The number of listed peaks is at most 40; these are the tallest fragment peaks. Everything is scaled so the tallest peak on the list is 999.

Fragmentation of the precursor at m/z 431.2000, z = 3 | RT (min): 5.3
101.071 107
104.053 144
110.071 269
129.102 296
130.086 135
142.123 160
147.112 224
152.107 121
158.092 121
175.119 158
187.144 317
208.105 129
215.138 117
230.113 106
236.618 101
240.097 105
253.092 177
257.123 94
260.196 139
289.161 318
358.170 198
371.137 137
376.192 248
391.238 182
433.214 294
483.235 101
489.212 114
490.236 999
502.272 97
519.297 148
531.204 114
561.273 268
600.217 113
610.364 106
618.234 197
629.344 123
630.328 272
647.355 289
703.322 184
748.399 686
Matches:
1) MFHDSLAGGSGGR 0.99
Mods: none
Precursor mass error: +0.5 ppm
Backbone bonds with an ion: 8 of 12
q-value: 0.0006
Order not shown by the fragments: M1-D4
Annotation:
101.071 107 n/a
104.053 144 immonium M
110.071 269 immonium H
129.102 296 n/a
130.086 135 n/a
142.123 160 n/a
147.112 224 n/a
152.107 121 n/a
158.092 121 y1-NH3
175.119 158 y1
187.144 317 n/a
208.105 129 y5-H2O++
215.138 117 n/a
230.113 106 n/a
236.618 101 y6-H2O++
240.097 105 n/a
253.092 177 internal HD
257.123 94 n/a
260.196 139 n/a
289.161 318 y3
358.170 198 n/a
371.137 137 n/a
376.192 248 y4
391.238 182 n/a
433.214 294 y5
483.235 101 n/a
489.212 114 n/a
490.236 999 y6
502.272 97 n/a
519.297 148 n/a
531.204 114 b4
561.273 268 y7
600.217 113 b5-H2O
610.364 106 n/a
618.234 197 b5
629.344 123 n/a
630.328 272 n/a
647.355 289 n/a
703.322 184 n/a
748.399 686 n/a

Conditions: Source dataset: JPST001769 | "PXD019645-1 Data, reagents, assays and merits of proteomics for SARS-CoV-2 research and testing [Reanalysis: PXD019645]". Digestion: trypsin. Measurements were performed with Orbitrap Fusion Lumos as the instrument.